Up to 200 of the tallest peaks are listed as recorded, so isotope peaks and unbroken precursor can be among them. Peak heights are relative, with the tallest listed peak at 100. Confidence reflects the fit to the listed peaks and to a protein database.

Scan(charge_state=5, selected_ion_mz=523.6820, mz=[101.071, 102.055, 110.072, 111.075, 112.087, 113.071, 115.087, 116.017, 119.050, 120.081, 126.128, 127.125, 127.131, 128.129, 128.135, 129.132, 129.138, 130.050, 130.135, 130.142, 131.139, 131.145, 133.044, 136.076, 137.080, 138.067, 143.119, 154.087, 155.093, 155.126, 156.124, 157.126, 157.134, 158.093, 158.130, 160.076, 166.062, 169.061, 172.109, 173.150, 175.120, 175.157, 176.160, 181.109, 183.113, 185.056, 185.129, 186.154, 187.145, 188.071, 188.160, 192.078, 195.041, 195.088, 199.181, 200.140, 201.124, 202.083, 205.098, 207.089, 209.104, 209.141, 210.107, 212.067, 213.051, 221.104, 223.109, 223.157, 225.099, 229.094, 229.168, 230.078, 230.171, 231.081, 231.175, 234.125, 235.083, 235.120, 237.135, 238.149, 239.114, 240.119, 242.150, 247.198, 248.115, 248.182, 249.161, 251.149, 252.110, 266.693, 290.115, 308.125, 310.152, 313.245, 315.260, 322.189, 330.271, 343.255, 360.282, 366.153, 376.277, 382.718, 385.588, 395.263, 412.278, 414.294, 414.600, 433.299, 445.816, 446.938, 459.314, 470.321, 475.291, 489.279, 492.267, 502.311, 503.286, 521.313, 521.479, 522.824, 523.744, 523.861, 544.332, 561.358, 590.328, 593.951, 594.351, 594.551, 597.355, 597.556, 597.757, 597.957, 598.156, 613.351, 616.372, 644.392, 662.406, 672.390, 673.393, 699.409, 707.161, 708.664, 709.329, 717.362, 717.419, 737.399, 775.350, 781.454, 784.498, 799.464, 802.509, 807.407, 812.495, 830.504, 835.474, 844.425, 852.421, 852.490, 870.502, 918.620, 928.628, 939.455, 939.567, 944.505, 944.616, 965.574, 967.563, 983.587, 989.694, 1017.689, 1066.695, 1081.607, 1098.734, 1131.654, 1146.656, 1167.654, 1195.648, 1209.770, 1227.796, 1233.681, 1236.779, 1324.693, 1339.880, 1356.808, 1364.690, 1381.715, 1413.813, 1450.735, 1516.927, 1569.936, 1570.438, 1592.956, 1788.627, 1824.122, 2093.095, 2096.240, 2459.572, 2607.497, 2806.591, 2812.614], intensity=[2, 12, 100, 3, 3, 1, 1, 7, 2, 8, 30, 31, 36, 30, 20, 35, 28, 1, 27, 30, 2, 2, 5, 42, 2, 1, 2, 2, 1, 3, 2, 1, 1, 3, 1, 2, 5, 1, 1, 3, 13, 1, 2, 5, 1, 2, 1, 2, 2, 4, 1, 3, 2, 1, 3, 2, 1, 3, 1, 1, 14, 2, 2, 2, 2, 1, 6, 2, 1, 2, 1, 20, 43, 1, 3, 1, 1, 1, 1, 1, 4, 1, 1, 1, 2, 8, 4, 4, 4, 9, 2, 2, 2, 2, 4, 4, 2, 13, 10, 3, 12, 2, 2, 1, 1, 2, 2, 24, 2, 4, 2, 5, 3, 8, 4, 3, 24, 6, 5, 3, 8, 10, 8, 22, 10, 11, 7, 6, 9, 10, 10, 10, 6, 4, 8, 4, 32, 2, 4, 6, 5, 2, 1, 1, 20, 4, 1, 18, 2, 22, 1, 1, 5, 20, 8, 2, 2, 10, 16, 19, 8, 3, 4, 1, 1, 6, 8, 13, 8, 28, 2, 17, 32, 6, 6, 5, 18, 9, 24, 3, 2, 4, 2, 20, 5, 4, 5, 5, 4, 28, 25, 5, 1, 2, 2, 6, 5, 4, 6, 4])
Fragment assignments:
| m/z | ion |
|---|---|
| 376.277 | y1 |
| 433.299 | y2 |
| 561.358 | y3 |
| 662.406 | y4 |
| 799.464 | y5 |
| 870.502 | y6 |
| 983.587 | y7 |
| 1146.656 | y8 |
| 1233.681 | y9 |
| 343.255 | b1 |
| 503.286 | b2 |
| 616.372 | b3 |
| 717.419 | b4 |
| 830.504 | b5 |
| 967.563 | b6 |
| 1081.607 | b7 |
| 1195.648 | b8 |
| 1324.693 | b9 |
| 1381.715 | b10 |
| 544.332 | y3-NH3 |
| 644.392 | y4-H2O |
| 781.454 | y5-H2O |
| 852.490 | y6-H2O |
| 965.574 | y7-H2O |
| 699.409 | b4-H2O |
| 812.495 | b5-H2O |
| 1364.690 | b10-NH3 |
| 1450.735 | b11-H2O |
| 807.407 | b12-H2O++ |
| 315.260 | a1 |
| 475.291 | a2 |
| 802.509 | a5 |
| 939.567 | a6 |
| 1167.654 | a8 |
| 157.134 | int LA-CO |
| 181.109 | int AH-CO |
| 185.129 | int LA |
| 209.104 | int AH |
| 221.104 | int HT-H2O |
| 223.157 | int LH-CO |
| 229.094 | int NN |
| 239.114 | int HT |
| 251.149 | int LH |
| 252.110 | int HN |
| 290.115 | int GSY-H2O |
| 308.125 | int GSY |
| 310.152 | int AHT |
| 322.189 | int LAH |
| 366.153 | int HNN |
| 101.071 | imm Q |
| 102.055 | imm E |
| 110.072 | imm H |
| 133.044 | imm C(cam) |
| 136.076 | imm Y |
| 230.171 | whole tag |
| 126.128 | reporter ion |
| 127.125 | reporter ion |
| 127.131 | reporter ion |
| 128.129 | reporter ion |
| 128.135 | reporter ion |
| 129.132 | reporter ion |
| 129.138 | reporter ion |
| 130.135 | reporter ion |
| 130.142 | reporter ion |
| 131.139 | reporter ion |
| 131.145 | reporter ion |
| 111.075 | imm H isotope |
| 137.080 | imm Y isotope |
| 210.107 | int AH isotope |
| 231.175 | whole tag isotope |
| 240.119 | int HT isotope |
Possible sequences:
  (tmt)-LC(cam)LTLHNNEGSYLAHTQGK(tmt), confident, 99%
Modifications: a TMT 6/10/11-plex tag on the N-terminus, carbamidomethylation on C2 and a TMT 6/10/11-plex tag on K19; Chemical formula: C108[13C]8H186N30[15N]2O34S; Matched intensity: 59%; Bonds covered: 18 of 18; Protein: Splicing factor 3A subunit 2 (SF3A2, Q15428); Protein positions: 58-76; Protein's organism: Homo sapiens; Measured neutral mass: 2613.374 Da

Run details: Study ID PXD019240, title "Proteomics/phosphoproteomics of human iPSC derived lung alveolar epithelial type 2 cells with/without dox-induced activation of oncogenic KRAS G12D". Organism of origin: Homo sapiens. The sample: strain: iPSC line with NKX2-1 GFP and SFTPC tdTomato reporters; material: iPSC-derived alveolar epithelial type 2 cells; genotype: doxycycline-inducible KRAS G12D in AAVS1; extract: whole proteome; tmt mix: doxycycline vs vehicle. The digestion used trypsin. The data come from Q Exactive HF-X. Multiply charged fragments may be listed at their singly charged m/z, since the data were charge-deconvoluted.